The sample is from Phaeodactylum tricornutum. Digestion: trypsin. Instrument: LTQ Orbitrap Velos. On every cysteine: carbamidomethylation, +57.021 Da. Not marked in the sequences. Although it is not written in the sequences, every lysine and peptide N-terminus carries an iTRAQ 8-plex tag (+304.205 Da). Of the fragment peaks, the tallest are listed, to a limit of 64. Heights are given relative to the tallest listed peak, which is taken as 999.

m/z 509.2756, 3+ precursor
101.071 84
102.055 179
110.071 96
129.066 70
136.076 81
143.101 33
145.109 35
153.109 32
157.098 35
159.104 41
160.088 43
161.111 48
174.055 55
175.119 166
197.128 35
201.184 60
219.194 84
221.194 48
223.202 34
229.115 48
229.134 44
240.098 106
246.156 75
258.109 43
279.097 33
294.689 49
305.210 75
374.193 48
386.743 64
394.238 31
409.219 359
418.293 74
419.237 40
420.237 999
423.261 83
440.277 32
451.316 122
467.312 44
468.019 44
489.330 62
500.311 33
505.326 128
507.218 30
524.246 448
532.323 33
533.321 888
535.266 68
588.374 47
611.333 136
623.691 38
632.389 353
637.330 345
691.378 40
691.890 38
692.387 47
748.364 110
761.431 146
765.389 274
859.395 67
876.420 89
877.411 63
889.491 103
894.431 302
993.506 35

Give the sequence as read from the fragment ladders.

The 3+ precursor ion, m/z 509.2756, has neutral mass 1524.805 Da.

y ladder (C-terminus first), start = water + proton (19.018):
y1 175.119: +156.101 = R
y2 246.156: +71.037 = A
y3 409.219: +163.063 = Y
y4 524.246: +115.027 = D
y5 637.330: +113.084 = L/I
y6 765.389: +128.059 = Q
y7 894.431: +129.042 = E
y8 993.506: +99.075 = V
What is left from the last y ion to MH+: 532.31 = tentatively D + L/I, or E + V, or M + P, or N + N, after taking off the terminal +304.21, order unknown

b series (read from the N-terminus; start 1.007, a proton):
b1 420.237: +419.230 = D with the terminal +304.21
b2 533.321: +113.084 = L/I
b3 632.389: +99.068 = V
b4 761.431: +129.042 = E
b5 889.491: +128.060 = Q

Calculated mass 1524.809 Da; matched peptide DIVEQIDYAR. Caveat: nothing in these steps tells L from I.

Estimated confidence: 99%
Fragment ions:
  420.237 b1
  533.321 b2
  524.246 y4
  409.219 y3
  632.389 b3
  637.330 y5
  894.431 y7
  765.389 y6
  102.055 immonium E
  175.119 y1
  761.431 b4
  505.326 a2
  748.364 y6-17
  240.098 EQ-18 internal
  889.491 b5
  876.420 y7-18
  101.071 immonium Q
  136.076 immonium Y
  246.156 y2
  305.210 intact tag
  877.411 y7-17
  374.193 y6-18^2
  258.109 EQ internal
  993.506 y8
  279.097 DY internal
  507.218 y4-17